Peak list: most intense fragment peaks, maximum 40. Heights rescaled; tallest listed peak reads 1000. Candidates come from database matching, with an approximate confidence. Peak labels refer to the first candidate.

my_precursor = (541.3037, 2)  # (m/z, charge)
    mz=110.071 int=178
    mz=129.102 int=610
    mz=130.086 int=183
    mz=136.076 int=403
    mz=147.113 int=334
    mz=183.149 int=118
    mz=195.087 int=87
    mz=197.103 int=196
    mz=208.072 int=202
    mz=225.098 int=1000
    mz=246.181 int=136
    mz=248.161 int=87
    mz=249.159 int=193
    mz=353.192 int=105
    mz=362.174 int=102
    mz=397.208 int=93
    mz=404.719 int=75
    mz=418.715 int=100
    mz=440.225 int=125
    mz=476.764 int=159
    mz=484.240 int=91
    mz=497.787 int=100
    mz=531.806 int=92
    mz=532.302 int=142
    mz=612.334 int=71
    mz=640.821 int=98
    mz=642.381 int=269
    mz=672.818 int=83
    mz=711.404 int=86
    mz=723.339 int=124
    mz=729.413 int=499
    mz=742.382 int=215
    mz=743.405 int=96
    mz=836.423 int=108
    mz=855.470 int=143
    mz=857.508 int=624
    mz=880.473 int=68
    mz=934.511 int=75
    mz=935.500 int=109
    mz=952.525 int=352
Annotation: 147.113 [y1 +K], 246.181 [y2 +V], 642.381 [y6], 729.413 [y7 +S], 857.508 [y8 +K], 497.787 [y9++ +H], 225.098 [b2 +SH], 353.192 [b3 +K], 440.225 [b4 +S], 723.339 [b7 +PAD], 362.174 [b7++], 836.423 [b8 +I], 418.715 [b8++], 935.500 [b9 +V], 129.102 [y1-H2O], 130.086 [y1-NH3], 711.404 [y7-H2O], 197.103 [a2], 532.302 [prec-H2O++], 397.208 [PADI internal], 110.071 [imm(H)]
ID: SHKSPADIVK (prob. 99%)
Modifications: none
Mass error: +0.1 ppm
Intensity explained: 66%
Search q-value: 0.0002
Source protein: Calcium-binding protein 39 (CAB39, Q9Y376)
Protein positions: 8-17
Organism: Homo sapiens
Neutral mass: 1080.593 Da
Order not shown by the fragments: P5-D7

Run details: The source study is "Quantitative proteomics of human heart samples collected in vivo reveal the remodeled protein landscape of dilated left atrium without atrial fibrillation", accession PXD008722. This one is from Homo sapiens. Sample details: material: right atrium biopsy; clinical group: mitral valve regurgitation; fraction: 1. The digest was prepared with trypsin. Instrument and fragmentation method: Q Exactive, HCD.